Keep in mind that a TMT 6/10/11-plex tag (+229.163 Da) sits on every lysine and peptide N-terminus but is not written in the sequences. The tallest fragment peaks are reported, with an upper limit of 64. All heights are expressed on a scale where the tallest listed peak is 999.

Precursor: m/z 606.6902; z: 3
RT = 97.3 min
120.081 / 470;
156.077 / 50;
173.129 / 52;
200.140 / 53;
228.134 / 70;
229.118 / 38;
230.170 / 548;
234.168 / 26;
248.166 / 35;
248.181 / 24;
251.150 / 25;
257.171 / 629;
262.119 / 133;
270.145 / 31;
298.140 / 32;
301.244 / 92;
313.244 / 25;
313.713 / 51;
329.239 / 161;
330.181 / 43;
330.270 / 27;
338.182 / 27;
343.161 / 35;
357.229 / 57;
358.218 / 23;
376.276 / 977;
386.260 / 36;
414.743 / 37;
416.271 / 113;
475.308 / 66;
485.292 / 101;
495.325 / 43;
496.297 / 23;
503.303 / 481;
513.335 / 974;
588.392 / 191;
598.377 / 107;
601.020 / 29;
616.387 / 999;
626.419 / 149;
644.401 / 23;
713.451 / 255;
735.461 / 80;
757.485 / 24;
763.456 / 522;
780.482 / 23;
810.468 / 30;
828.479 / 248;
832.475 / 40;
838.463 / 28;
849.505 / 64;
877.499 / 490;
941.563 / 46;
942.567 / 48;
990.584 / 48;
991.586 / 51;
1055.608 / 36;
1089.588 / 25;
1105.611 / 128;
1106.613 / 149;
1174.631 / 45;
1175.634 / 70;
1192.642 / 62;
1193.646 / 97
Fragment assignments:
imm(F)	120.081
internal NL-CO	200.140
internal NL	228.134
internal LD	229.118
whole tag	230.170
internal LH	251.150
y2++	257.171
internal FN	262.119
a1	301.244
y3++	313.713
b1	329.239
internal SLH	338.182
internal NLD	343.161
y4++	357.229
y1	376.276
y5++	414.743
b2	416.271
a3	475.308
b3-H2O	485.292
y2-H2O	495.325
b3	503.303
y2	513.335
a4	588.392
b4-H2O	598.377
prec-NH3+++	601.020
b4	616.387
y3	626.419
y4	713.451
a5	735.461
b5	763.456
y5-H2O	810.468
y5	828.479
a6	849.505
b6	877.499
y6	941.563
y6 isotope	942.567
b7	990.584
b7 isotope	991.586
y7	1055.608
b8	1105.611
b8 isotope	1106.613
b9-H2O	1174.631
b9	1192.642
Proposed peptides:
1. VSSLFNLDSLHK | confident
Modified residues: only the fixed ones
Chemical formula: C77[13C]8H138N18[15N]2O23
Mass error: +1.9 ppm
Intensity explained: 92%
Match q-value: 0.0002
Stretches of unproven order: none

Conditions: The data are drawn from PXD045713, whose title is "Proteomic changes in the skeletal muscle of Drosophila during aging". Species: Drosophila melanogaster. Thoraces (50 per sample) homogenised in 8 M urea, LysC/trypsin digestion, TMT 10-plex labelling, pooled, basic pH reverse-phase fractionation, acidic pH C18 nanoLC-MS/MS on Orbitrap Fusion, data-dependent HCD. Proteins were proteolysed with trypsin. Spectra were recorded on Orbitrap Fusion using HCD fragmentation.